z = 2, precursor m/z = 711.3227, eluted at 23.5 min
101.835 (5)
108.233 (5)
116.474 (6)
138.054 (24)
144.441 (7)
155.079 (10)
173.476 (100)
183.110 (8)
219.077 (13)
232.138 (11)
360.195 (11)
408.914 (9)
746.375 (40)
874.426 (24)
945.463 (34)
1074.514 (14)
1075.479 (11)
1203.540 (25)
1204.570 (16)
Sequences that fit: {"AM[Oxidation]EEAQGTEVQGR": "99%"}
Modifications: oxidation on M2 | Molecular formula: C55H92N18O24S | Intensity explained: 49% | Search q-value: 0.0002 | Observed mass: 1420.631 Da | Order taken from the database: A1-M2, G7-V10, G12-R13
Fragment matches:
b2-CH4SO+	155.079
b2+	219.077
y2+	232.138
y3+	360.195
y7+	746.375
y8+	874.426
y9+	945.463
y10+	1074.514
y11+	1203.540

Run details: Sample source (organism): Labeo rohita. Conditions of this sample: material: intestine tissue; treatment: vehicle (PBS injection); time: 48 hours post infection. Protease for the digest: trypsin. These are HCD spectra acquired on Orbitrap Fusion.